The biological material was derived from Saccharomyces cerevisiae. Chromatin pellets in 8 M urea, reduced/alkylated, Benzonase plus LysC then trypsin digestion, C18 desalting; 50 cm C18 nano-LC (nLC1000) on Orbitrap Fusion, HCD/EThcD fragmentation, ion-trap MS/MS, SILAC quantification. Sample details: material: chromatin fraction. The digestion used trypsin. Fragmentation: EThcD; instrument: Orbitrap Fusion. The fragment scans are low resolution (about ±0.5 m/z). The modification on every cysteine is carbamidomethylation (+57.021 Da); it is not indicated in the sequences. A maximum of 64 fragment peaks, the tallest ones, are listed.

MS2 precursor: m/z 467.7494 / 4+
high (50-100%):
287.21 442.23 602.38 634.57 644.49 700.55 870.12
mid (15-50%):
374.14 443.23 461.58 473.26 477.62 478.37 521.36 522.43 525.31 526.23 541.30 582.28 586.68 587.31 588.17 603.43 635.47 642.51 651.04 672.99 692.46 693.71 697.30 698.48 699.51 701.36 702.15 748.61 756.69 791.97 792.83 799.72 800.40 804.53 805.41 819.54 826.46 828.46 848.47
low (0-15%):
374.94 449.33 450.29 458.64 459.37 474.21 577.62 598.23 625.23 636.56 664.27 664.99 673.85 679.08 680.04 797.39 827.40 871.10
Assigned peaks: 287.21 c2, 374.14 c3, 442.23 y4, 473.26 c4, 521.36 z10^2, 522.43 c9^2, 525.31 z5, 541.30 y5, 582.28 z6, 587.31 c10^2, 602.38 c5, 634.57 z12^2, 642.51 y12^2, 644.49 c11^2, 672.99 c12^2, 697.30 z7, 748.61 z14^2, 791.97 z15^2, 819.54 c15^2, 826.46 z8, 828.46 c7, 848.47 z16^2, 870.12 c16^2
Leading candidate: RISVEEPSKEDGVPPTK
ID confidence: 99%
Molecular formula: C80H134N22O29 | Theoretical neutral mass: 1866.9687 Da | Share of listed intensity explained: 51% | Bond coverage: 13 of 16 | Protein: rRNA 2'-O-methyltransferase fibrillarin (NOP1, P15646)